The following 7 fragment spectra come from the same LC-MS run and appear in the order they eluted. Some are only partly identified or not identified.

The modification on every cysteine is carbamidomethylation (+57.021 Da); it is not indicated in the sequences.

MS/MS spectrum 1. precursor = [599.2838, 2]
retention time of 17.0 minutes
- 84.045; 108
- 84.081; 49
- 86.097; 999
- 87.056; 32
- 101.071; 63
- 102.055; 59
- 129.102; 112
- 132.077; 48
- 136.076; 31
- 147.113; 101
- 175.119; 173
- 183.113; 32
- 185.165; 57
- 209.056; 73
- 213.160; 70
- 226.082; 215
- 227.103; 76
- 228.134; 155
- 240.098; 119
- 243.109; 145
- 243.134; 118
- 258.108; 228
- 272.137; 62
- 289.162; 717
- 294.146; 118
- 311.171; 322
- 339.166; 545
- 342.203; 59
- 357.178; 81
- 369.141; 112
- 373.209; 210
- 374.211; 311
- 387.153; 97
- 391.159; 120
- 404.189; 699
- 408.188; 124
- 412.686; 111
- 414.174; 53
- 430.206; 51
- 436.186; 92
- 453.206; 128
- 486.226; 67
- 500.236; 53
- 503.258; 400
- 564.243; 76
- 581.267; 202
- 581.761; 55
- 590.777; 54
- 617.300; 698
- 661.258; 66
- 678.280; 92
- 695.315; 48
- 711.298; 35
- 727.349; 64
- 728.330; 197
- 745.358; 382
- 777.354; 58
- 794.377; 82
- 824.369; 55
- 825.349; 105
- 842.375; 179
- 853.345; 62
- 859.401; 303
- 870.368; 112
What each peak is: -
Candidate: no peptide assigned

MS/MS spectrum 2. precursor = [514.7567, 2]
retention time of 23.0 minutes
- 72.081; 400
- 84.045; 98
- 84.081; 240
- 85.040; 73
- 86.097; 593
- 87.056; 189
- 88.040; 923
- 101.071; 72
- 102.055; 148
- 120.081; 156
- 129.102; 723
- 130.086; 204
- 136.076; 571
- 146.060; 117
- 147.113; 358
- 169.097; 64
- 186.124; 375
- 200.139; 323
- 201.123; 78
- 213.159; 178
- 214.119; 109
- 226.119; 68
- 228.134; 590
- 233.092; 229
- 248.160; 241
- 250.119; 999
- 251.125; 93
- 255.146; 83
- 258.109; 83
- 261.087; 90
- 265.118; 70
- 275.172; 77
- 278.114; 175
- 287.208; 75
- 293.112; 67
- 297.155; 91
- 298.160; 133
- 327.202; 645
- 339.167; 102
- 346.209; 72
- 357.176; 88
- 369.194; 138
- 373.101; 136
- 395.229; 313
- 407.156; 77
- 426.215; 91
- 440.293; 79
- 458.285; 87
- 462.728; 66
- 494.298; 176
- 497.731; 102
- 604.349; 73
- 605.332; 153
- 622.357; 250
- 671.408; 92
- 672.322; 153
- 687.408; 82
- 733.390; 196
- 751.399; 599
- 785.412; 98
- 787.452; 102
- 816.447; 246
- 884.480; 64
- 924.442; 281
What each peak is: 147.113 is y1 +K; 248.160 is y2 +T; 395.229 is y3 +F; 494.298 is y4 +V; 622.357 is y5 +Q; 751.399 is y6 +E; 278.114 is b2 +NY; 407.156 is b3 +E; 129.102 is y1-H2O; 130.086 is y1-NH3; 604.349 is y5-H2O; 605.332 is y5-NH3; 733.390 is y6-H2O; 261.087 is b2-NH3; 87.056 is a1; 250.119 is a2; 339.167 is EQV-H2O internal; 357.176 is EQV internal; 72.081 is imm V; 84.045 is imm E-H2O; 84.081 is imm K-NH3; 101.071 is imm Q; 102.055 is imm E; 120.081 is imm F; 136.076 is imm Y
Candidate: NYEQVFTK, 98%
Modified residues: none; Formula: C47H69N11O15; Cleavages seen: 6 of 7

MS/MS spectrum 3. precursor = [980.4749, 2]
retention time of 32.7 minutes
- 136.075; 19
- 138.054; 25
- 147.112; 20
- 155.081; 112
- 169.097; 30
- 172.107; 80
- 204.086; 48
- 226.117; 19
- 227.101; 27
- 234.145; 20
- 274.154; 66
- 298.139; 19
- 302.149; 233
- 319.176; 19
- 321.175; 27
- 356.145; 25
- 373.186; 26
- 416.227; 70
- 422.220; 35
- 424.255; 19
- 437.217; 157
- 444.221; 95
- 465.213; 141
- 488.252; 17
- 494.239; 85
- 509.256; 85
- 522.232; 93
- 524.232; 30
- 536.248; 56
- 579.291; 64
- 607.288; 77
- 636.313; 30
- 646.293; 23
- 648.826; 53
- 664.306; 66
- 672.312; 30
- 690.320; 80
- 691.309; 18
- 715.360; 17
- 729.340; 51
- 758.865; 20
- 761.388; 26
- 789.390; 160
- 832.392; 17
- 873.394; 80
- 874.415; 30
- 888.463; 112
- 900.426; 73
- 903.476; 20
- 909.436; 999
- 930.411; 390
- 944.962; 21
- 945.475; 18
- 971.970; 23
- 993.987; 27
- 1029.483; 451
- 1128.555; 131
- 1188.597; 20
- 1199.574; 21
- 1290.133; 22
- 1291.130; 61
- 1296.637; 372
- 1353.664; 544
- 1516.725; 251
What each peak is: -
Candidate: not identified

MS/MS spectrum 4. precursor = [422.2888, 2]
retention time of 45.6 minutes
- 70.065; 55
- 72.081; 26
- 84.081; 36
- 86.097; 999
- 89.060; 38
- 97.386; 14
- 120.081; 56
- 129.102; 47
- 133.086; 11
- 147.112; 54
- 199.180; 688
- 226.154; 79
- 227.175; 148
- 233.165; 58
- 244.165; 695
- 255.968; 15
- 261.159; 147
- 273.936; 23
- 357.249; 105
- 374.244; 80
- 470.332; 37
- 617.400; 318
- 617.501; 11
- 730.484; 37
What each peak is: 147.112 is y1 +K; 244.165 is y2 +P; 357.249 is y3 +L; 617.400 is y5 +IF; 730.484 is y6 +L; 227.175 is b2 +IL; 129.102 is y1-H2O; 226.154 is y2-H2O; 199.180 is a2; 233.165 is IF-CO internal; 261.159 is IF internal; 374.244 is LIF internal; 70.065 is imm P; 84.081 is imm K-NH3; 86.097 is imm L/I; 120.081 is imm F
Candidate: ILIFLPK, 40% / ILLFLPK, 40%
These differ only by I and L, which have the same mass.

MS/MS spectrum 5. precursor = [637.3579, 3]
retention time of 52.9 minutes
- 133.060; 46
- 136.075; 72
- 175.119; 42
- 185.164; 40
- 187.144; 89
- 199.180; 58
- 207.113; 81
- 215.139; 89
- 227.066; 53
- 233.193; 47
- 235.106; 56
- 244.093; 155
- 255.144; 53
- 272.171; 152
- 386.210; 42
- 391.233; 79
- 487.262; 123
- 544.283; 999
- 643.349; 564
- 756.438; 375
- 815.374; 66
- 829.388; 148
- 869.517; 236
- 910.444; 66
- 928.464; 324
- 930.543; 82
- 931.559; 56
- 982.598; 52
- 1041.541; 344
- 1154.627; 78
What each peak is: 175.119 is y1 +R; 272.171 is y2 +P; 386.210 is y3 +N; 487.262 is y4 +T; 544.283 is y5 +G; 982.598 is y9; 215.139 is b2 +IT; 829.388 is b8; 928.464 is b9 +V; 255.144 is y2-NH3; 910.444 is b9-H2O; 187.144 is a2
Candidate: ITGIEEADVVLLIGTNPR, 80% / ITGIEEADVLVLIGTNPR, 10%
The peaks leave doubt about the order of one residue pair.

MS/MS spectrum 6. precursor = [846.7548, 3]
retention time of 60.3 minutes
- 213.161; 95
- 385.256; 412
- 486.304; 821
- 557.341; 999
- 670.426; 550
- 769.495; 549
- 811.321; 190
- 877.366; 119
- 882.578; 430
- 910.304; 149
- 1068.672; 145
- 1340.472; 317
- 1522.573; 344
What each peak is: -
Candidate: unassigned

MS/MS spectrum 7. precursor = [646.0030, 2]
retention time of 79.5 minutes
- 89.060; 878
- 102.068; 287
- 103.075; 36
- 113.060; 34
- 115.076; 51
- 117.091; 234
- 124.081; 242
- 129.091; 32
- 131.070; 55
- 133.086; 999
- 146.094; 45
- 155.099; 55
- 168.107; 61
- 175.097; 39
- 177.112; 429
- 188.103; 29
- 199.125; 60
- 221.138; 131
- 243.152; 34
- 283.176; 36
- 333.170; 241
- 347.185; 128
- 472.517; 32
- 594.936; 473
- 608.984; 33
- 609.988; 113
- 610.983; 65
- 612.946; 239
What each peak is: -
Candidate: unassigned

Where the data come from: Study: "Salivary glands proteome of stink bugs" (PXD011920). Comparative proteomics of salivary glands from two phytophagous stink bugs, the invasive brown marmorated stink bug and the native southern green stink bug, to characterise salivary proteins potentially involved in plant-insect interactions. Salivary glands were dissected from mature females of each species and analysed by LC-MS/MS. Conditions of this sample: material: salivary glands (mature females); extract: soluble protein, trypsin digest. Digestion was done with trypsin. Mass spectrometer: Q Exactive Plus.